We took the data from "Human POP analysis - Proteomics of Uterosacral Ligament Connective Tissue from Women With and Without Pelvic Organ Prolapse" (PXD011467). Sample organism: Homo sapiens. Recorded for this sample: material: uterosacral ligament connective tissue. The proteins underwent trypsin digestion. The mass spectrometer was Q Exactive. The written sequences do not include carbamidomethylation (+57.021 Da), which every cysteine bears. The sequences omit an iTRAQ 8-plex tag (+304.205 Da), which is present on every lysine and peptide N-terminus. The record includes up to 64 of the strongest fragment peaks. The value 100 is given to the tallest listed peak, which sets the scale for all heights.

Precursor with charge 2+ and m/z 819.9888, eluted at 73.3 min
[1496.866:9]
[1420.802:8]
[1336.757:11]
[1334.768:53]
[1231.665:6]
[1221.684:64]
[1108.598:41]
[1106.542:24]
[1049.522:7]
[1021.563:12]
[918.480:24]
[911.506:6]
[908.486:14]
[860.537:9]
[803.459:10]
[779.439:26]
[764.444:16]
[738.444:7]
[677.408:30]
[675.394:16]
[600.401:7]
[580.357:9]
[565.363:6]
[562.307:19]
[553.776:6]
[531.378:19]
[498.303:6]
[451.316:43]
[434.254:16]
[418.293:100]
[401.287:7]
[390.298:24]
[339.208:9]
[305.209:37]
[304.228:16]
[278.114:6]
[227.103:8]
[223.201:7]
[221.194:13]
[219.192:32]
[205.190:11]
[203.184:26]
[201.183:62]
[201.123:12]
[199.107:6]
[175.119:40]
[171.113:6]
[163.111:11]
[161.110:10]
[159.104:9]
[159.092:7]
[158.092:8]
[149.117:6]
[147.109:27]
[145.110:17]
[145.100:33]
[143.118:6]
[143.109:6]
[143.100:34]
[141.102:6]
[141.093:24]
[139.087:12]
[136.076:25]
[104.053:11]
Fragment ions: 136.076: Y immonium | 158.092: y1-NH3+ | 175.119: y1+ | 390.298: a1+ | 401.287: y3+ | 418.293: b1+ | 498.303: y4-NH3+ | 531.378: b2+ | 600.401: b3-H2O+ | 779.439: y6+ | 860.537: b5+ | 908.486: y7+ | 1021.563: y8+ | 1108.598: y9+ | 1221.684: y10+ | 1334.768: b9-NH3+
Match: IISLETYNLLR
Confidence in the match: very high, 99%
Other contenders: none
Modified residues: only the fixed ones
Molecular formula: C68[13C]7H127N18[15N]O21
Precursor error: -1.7 ppm
Bonds covered: 7 of 10
Residues whose order the peaks leave open: T6-N8
Likely also present: EQLQDMGLVDLFSPEK (3+), giving 451.316: y1+ | 580.357: y2+ | 675.394: b3+ | 677.408: y3+ | 764.444: y4+ | 803.459: b4+ | 911.506: y5+ | 918.480: b5+ | 1049.522: b6+ | 1106.542: b7+